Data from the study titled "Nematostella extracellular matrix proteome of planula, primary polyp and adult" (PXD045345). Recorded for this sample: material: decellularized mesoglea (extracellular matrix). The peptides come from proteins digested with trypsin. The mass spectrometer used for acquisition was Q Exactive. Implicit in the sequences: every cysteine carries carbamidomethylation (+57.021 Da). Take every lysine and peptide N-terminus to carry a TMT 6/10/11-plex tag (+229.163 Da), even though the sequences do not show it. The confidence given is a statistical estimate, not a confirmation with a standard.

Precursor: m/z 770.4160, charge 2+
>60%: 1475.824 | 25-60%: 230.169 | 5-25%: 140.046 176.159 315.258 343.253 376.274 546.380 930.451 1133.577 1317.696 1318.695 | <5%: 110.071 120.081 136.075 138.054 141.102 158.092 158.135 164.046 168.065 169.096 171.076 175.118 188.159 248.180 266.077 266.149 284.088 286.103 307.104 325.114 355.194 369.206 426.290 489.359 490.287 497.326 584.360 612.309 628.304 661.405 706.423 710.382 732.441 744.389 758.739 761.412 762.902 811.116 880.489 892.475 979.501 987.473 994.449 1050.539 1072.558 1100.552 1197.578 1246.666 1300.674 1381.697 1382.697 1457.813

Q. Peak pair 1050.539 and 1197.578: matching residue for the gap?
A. Spacing 147.039 -> methionine (M) with oxidation, residue mass 147.035.

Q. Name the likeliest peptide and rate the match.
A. IM(ox)ASCADGIK, firm, 99%

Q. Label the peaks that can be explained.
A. 230.169 = tag ion, 315.258 = a1+, 343.253 = b1+, 376.274 = y1+, 426.290 = b2-CH4SO+, 489.359 = y2+, 490.287 = b2+, 497.326 = b3-CH4SO+, 546.380 = y3+, 584.360 = b4-CH4SO+, 661.405 = y4+, 732.441 = y5+, 744.389 = b5-CH4SO+, 761.412 = p-H2O++, 892.475 = y6+, 930.451 = b7-CH4SO+, 979.501 = y7+, 987.473 = b8-CH4SO+, 994.449 = b7+, 1050.539 = y8+, 1100.552 = b9-CH4SO+, 1133.577 = y9-CH4SO+, 1197.578 = y9+

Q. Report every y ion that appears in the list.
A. y1, y2, y3, y4, y5, y6, y7, y8 and y9.

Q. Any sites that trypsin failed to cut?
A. None were missed.

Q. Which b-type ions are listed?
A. b1, b2 and b7.